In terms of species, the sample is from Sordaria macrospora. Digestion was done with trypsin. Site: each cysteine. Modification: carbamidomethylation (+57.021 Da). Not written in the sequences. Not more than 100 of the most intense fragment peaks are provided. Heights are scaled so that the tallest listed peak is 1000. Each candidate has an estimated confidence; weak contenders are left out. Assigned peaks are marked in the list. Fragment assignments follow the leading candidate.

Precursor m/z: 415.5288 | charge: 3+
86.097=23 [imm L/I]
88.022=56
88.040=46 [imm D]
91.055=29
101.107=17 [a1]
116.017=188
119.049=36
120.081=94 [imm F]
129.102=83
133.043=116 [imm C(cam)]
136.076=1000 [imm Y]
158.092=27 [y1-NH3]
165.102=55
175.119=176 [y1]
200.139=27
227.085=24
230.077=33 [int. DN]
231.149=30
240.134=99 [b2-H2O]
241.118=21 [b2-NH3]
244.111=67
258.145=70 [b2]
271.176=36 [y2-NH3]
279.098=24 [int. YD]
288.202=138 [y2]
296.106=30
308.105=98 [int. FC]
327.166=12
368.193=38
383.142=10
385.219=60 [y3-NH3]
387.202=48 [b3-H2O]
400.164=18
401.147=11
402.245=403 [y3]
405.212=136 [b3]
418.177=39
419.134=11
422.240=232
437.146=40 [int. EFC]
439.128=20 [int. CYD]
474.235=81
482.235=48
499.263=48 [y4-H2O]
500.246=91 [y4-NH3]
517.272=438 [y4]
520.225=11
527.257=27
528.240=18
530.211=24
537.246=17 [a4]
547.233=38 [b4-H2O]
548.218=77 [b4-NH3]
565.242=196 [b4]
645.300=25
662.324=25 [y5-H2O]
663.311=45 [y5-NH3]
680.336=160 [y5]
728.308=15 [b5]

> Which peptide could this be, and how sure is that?
KEFCYDNLR (confidence 0.99)

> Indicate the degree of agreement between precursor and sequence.
The deviation from the calculated m/z of 415.5291 is -0.8 ppm.

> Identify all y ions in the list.
y1, y2, y3, y4 and y5.